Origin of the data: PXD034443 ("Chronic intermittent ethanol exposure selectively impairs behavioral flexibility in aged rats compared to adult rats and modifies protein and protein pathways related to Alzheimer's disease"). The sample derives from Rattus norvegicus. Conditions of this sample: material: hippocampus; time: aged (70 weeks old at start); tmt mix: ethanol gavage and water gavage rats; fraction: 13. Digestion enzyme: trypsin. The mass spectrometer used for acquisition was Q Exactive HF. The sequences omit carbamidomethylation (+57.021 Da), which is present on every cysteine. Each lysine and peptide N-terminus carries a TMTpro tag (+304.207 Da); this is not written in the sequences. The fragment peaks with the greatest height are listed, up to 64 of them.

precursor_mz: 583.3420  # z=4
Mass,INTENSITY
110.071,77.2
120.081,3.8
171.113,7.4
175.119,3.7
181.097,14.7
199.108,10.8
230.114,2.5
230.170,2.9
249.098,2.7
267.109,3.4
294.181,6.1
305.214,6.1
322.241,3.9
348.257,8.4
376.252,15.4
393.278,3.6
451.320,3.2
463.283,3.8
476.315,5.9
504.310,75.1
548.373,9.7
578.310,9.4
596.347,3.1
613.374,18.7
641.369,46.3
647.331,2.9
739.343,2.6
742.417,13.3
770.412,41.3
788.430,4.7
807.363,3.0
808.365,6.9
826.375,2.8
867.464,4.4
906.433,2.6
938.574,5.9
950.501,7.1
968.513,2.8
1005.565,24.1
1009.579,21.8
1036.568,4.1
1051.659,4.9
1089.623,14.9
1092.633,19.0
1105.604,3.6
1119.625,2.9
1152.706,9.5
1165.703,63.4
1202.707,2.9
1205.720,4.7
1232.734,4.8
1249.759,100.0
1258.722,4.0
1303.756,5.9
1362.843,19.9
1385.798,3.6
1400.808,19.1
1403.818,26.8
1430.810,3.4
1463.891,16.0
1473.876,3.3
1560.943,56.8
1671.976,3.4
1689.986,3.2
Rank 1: AQHEPTLPTLSFRPK [99%]
Calculated mass: 2329.3403 Da
From protein: Tripartite motif-containing protein 46 (Trim46, A0A0G2JXN2)
Measured neutral mass: 2329.339 Da
Fragment ions: 110.07: imm. H, 120.08: imm. F, 171.11: int(PT-CO), 181.10: int(PT-H2O), 199.11: int(PT), 249.10: int(HE-H2O), 267.11: int(HE), 305.21: intact tag, 348.26: a1, 376.25: b1, 451.32: y1, 476.32: a2, 504.31: b2, 548.37: y2, 613.37: a3, 641.37: b3, 742.42: a4, 770.41: b4, 867.46: b5, 938.57: y5, 950.50: b6-H2O, 968.51: b6, 1051.66: y6, 1152.71: y7, 1232.73: y8-NH3, 1249.76: y8, 1362.84: y9, 1463.89: y10, 1560.94: y11, 1671.98: y12-H2O, 1689.99: y12